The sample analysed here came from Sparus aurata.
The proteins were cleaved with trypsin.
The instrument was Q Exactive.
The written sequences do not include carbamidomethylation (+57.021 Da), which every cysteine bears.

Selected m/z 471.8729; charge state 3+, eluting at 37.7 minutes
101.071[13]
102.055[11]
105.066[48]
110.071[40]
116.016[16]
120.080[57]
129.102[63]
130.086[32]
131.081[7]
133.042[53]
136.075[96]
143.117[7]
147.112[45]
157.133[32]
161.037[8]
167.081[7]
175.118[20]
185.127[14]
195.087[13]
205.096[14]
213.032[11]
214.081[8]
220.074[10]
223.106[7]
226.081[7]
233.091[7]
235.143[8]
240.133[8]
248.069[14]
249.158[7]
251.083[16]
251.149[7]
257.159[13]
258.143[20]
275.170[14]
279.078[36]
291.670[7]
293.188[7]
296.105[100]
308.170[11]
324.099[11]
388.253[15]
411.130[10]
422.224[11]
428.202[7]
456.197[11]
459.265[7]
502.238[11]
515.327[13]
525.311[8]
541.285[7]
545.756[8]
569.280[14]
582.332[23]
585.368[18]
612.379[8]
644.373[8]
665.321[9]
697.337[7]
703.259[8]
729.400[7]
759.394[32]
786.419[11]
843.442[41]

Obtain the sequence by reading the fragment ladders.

Precursor record: m/z 471.8729 | charge 3+ | neutral mass 1412.597 Da.

Reading the y ions from the C-terminus, with water plus a proton (19.018) as the start:
y1 147.112: +128.094 = K
y2 275.170: +128.058 = Q
y3 388.253: +113.083 = L/I
y4 525.311: +137.058 = H
y5 582.332: +57.021 = G
y6 729.400: +147.068 = F
y7 786.419: +57.019 = G
y8 843.442: +57.023 = G
MH+ exceeds the last y ion by 570.16, corresponding to a stretch of undetermined residues

From a start of one proton (1.007), the b ions read from the N-terminal end:
b2 324.099: +323.092 = a gap that could be C(+57.02) + Y
b3 411.130: +87.031 = S

Given the precursor mass, the b ion at 411.130 and the y ion at 843.442 break bonds that are 160.04 apart: C(+57.02)

These singly charged ions give only part of the sequence: [gap 323.092]SCGGFGHLQK. L stands for leucine or isoleucine, which have the same mass.

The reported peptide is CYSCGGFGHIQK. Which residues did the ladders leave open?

323.092 Da is C(cam)Y, whose residues add up to 323.094.
The whole peptide comes to 1412.597 Da, against 1412.597 measured.

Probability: 99%
Interpreted peaks:
mz,ion
101.07,Imm-Q
110.07,Imm-H
120.08,Imm-F
129.10,y1-H2O
130.09,y1-NH3
133.04,a1
136.08,Imm-Y
147.11,y1
195.09,internal GH
205.10,internal GF
220.07,internal SC-CO
248.07,internal SC
251.15,internal HI
257.16,y2-H2O
258.14,y2-NH3
275.17,y2
291.67,y5++
296.11,a2
308.17,internal GHI
324.10,b2
388.25,y3
411.13,b3
422.22,y8++
502.24,y9++
525.31,y4
545.76,y10++
582.33,y5
729.40,y6
786.42,y7
843.44,y8